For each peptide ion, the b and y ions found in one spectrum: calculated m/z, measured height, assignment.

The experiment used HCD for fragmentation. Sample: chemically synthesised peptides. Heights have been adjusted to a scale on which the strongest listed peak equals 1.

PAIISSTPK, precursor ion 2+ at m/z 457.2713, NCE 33
147.1128/0.07 [y1]
169.0972/1.00 [b2]
244.1656/0.65 [y2]
282.1812/0.36 [b3]
316.6843/0.01 [y6 2+]
345.2133/0.08 [y3]
373.2263/0.01 [y7 2+]
395.2653/0.05 [b4]
432.2453/0.06 [y4]
482.2973/0.02 [b5]
519.2773/0.35 [y5]
569.3293/0.01 [b6]
632.3614/0.49 [y6]
745.4454/0.49 [y7]
816.4825/0.43 [y8]

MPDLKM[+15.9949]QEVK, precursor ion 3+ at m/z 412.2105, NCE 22
147.1128/0.03 [y1]
229.1005/0.01 [b2]
246.1812/0.05 [y2]
325.6625/0.01 [y5 2+]
344.1275/0.02 [b3]
389.7100/0.01 [y6 2+]
430.7039/0.01 [b7 2+]
446.2520/0.08 [y7 2+]
495.2252/0.01 [b8 2+]
503.2824/0.01 [y4]
503.7655/0.08 [y8 2+]
552.2919/1.00 [y9 2+]
650.3178/0.02 [y5]
778.4128/0.01 [y6]
891.4968/0.01 [y7]
1006.5237/0.01 [y8]

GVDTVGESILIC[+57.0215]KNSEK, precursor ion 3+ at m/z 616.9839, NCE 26
147.1128/0.04 [y1]
157.0972/0.22 [b2]
272.1241/0.11 [b3]
276.1554/0.01 [y2]
363.1874/0.01 [y3]
373.1718/0.11 [b4]
439.7237/0.01 [y7 2+]
472.2402/0.04 [b5]
477.2303/0.03 [y4]
496.2657/0.02 [y8 2+]
552.8077/0.01 [y9 2+]
596.3237/0.07 [y10 2+]
605.3253/0.04 [y5]
660.8450/0.06 [y11 2+]
689.3558/0.87 [y12 2+]
738.8900/0.31 [y13 2+]
765.3560/0.10 [y6]
789.4138/0.27 [y14 2+]
846.9273/1.00 [y15 2+]
878.4400/0.08 [y7]
991.5241/0.09 [y8]
1104.6082/0.02 [y9]
1191.6401/0.03 [y10]
1377.7042/0.02 [y12]

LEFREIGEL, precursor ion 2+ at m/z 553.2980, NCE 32
132.1019/0.42 [y1]
243.1339/0.54 [b2]
318.1660/0.04 [y3]
546.3035/0.11 [b4]
675.3461/0.27 [b5]
716.3937/0.12 [y6]
788.4301/0.28 [b6]
845.4516/0.59 [b7]
863.4622/1.00 [y7]
974.4942/0.87 [b8]
992.5048/0.41 [y8]

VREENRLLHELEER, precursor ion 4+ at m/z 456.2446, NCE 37
175.1190/0.44 [y1]
217.1057/0.01 [y3 2+]
256.1768/0.06 [b2]
262.1402/0.02 [b6 3+]
273.6477/0.01 [y4 2+]
304.1616/0.65 [y2]
383.2159/0.09 [b9 3+]
385.2194/0.05 [b3]
392.7067/0.86 [b6 2+]
406.6985/0.08 [y6 2+]
426.2301/0.10 [b10 3+]
433.2041/0.62 [y3]
436.9055/0.02 [y10 3+]
449.2487/0.50 [b7 2+]
463.2405/0.01 [y7 2+]
463.9247/0.02 [b11 3+]
505.7907/1.00 [b8 2+]
514.2620/0.15 [b4]
522.9339/0.01 [y12 3+]
546.2882/0.58 [y4]
549.9531/0.01 [b13 3+]
574.3202/0.68 [b9 2+]
597.8331/0.01 [y9 2+]
628.3049/0.03 [b5]
638.8415/0.18 [b10 2+]
654.8546/0.01 [y10 2+]
675.3308/0.30 [y5]
695.3835/0.01 [b11 2+]
719.3759/0.01 [y11 2+]
759.9048/0.01 [b12 2+]
783.8972/0.01 [y12 2+]
784.4060/0.01 [b6]
812.3897/0.03 [y6]
897.4901/0.01 [b7]
925.4738/0.01 [y7]
1010.5742/0.03 [b8]

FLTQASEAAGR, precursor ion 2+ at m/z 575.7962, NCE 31
175.1190/0.04 [y1]
232.1404/0.11 [y2]
261.1598/0.69 [b2]
295.6483/0.01 [y6 2+]
303.1775/0.10 [y3]
331.1668/0.01 [y7 2+]
362.2074/0.17 [b3]
374.2146/0.23 [y4]
395.1961/0.08 [y8 2+]
445.7200/0.24 [y9 2+]
490.2660/0.03 [b4]
502.2620/0.02 [y10 2+]
503.2572/0.16 [y5]
561.3031/0.05 [b5]
590.2892/0.73 [y6]
648.3351/0.01 [b6]
661.3264/1.00 [y7]
789.3849/0.39 [y8]
890.4326/0.88 [y9]
1003.5167/0.04 [y10]

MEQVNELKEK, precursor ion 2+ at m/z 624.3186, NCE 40
147.1128/0.64 [y1]
261.0904/0.98 [b2]
276.1554/0.73 [y2]
389.1489/0.83 [b3]
404.2504/1.00 [y3]
517.3344/0.81 [y4]
646.3770/0.32 [y5]
760.4199/0.96 [y6]
859.4883/0.57 [y7]
987.5469/0.36 [y8]
1116.5895/0.18 [y9]

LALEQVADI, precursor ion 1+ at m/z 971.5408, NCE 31
185.1284/0.90 [b2]
247.1288/0.17 [y2]
298.2125/0.65 [b3]
318.1660/0.08 [y3]
427.2551/0.79 [b4]
545.2930/0.20 [y5]
555.3137/1.00 [b5]
654.3821/0.59 [b6]
725.4192/0.15 [b7]
840.4462/0.12 [b8]

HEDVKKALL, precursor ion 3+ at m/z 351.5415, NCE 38
132.1019/0.50 [y1]
245.1860/0.06 [y2]
267.1088/0.81 [b2]
336.2444/0.02 [y6 2+]
369.2007/0.04 [b6 2+]
382.1357/1.00 [b3]
404.7192/0.06 [b7 2+]
444.3181/0.14 [y4]
481.2041/0.19 [b4]
572.4130/0.18 [y5]
609.2991/0.04 [b5]

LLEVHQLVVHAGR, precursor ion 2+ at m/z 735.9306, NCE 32
175.1190/0.15 [y1]
227.1754/0.73 [b2]
232.1404/0.17 [y2]
303.1775/0.27 [y3]
356.2180/0.73 [b3]
440.2365/0.50 [y4]
455.2864/0.08 [b4]
508.7910/0.82 [y9 2+]
539.3049/0.51 [y5]
558.3253/0.31 [y10 2+]
584.8455/0.02 [b10 2+]
592.3453/0.25 [b5]
620.3641/0.01 [b11 2+]
622.8466/0.26 [y11 2+]
638.3733/0.54 [y6]
679.3886/0.16 [y12 2+]
720.4039/0.28 [b6]
751.4573/0.85 [y7]
833.4880/0.16 [b7]
879.5159/1.00 [y8]
932.5564/0.11 [b8]
1016.5748/0.78 [y9]
1031.6248/0.07 [b9]
1115.6432/0.15 [y10]
1168.6837/0.03 [b10]
1239.7208/0.01 [b11]
1244.6858/0.13 [y11]
1296.7423/0.01 [b12]

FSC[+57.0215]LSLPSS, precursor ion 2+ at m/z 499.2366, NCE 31
106.0499/0.21 [y1]
193.0819/0.15 [y2]
235.1077/0.12 [b2]
290.1347/1.00 [y3]
395.1384/0.16 [b3]
403.2187/0.06 [y4]
595.2545/0.08 [b5]
708.3385/0.14 [b6]

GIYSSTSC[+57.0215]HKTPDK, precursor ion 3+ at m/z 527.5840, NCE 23
147.1128/0.01 [y1]
171.1128/0.12 [b2]
334.1761/0.04 [b3]
359.1925/0.01 [y3]
421.2082/0.01 [b4]
460.2402/0.01 [y4]
486.7320/0.01 [y8 2+]
537.2559/0.04 [y9 2+]
580.7719/0.10 [y10 2+]
624.2879/0.33 [y11 2+]
705.8195/1.00 [y12 2+]
717.8195/0.01 [b13 2+]

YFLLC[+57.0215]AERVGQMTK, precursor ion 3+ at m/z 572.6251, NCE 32
147.1128/0.09 [y1]
248.1605/0.11 [y2]
311.1390/0.25 [b2]
379.2010/0.06 [y3]
424.2231/0.04 [b3]
510.2688/0.03 [y9 2+]
564.2810/0.05 [y5]
590.2841/0.34 [y10 2+]
646.8261/0.49 [y11 2+]
663.3494/0.04 [y6]
703.3682/1.00 [y12 2+]
776.9023/0.29 [y13 2+]
819.4506/0.04 [y7]
948.4931/0.04 [y8]
1019.5302/0.09 [y9]
1179.5609/0.10 [y10]
1292.6449/0.03 [y11]

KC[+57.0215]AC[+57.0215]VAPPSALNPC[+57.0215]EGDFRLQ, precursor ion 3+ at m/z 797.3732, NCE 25
147.0764/0.36 [y1]
260.1605/0.11 [y2]
416.2616/0.04 [y3]
512.7295/0.17 [y8 2+]
521.7441/0.11 [b10 2+]
561.2559/1.00 [y9 2+]
563.3300/0.08 [y4]
578.2861/0.20 [b11 2+]
618.2773/0.15 [y10 2+]
619.2690/0.10 [b5]
635.3076/0.20 [b12 2+]
690.3062/0.41 [b6]
735.3784/0.14 [y6]
850.9067/0.28 [y15 2+]
864.4210/0.12 [y7]
1024.4517/0.07 [y8]
1042.4808/0.20 [b10]
1065.9795/0.06 [b19 2+]
1121.5044/0.65 [y9]
1122.5216/0.26 [b20 2+]
1155.5649/0.15 [b11]
1235.5474/0.09 [y10]
1269.6078/0.19 [b12]